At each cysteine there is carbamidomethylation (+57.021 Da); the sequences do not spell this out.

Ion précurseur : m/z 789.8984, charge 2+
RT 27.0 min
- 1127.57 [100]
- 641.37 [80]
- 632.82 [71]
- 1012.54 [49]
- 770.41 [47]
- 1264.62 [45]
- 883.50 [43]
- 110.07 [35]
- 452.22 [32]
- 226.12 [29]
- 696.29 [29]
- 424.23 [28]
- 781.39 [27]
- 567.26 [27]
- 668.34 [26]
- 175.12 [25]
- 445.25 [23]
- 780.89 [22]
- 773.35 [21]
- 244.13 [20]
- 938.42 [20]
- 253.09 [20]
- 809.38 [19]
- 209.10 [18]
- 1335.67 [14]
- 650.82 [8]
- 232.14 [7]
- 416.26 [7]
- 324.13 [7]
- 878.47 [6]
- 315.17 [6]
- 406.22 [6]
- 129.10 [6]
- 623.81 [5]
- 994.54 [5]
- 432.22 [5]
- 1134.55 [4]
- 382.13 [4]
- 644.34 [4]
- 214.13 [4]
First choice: GSVAHDEIEPVGGVGR (prob. 0.99)
Calculated monoisotopic mass: 1577.7798 Da; Matched intensity: 93%; Organism: Frankia alni
Ions assigned:
175.12 y1
232.14 y2
445.25 y5
641.37 y7
770.41 y8
883.50 y9
1012.54 y10
1127.57 y11
1264.62 y12
632.82 y12^2
1335.67 y13
668.34 y13^2
244.13 b3
315.17 b4
452.22 b5
567.26 b6
696.29 b7
809.38 b8
938.42 b9
1134.55 b11
994.54 y10-H2O
623.81 y12-H2O^2
226.12 b3-H2O
424.23 a5
780.89 prec-H2O^2
781.39 prec-NH3^2
209.10 AH internal
253.09 HD internal
324.13 AHD internal
382.13 HDE internal
110.07 imm H

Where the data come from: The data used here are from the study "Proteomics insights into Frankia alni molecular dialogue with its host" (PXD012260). Organism(s): Frankia alni ACN14a. Recorded for this sample: strain: ACN14a. Digestion: trypsin. The mass spectrometer was Q Exactive.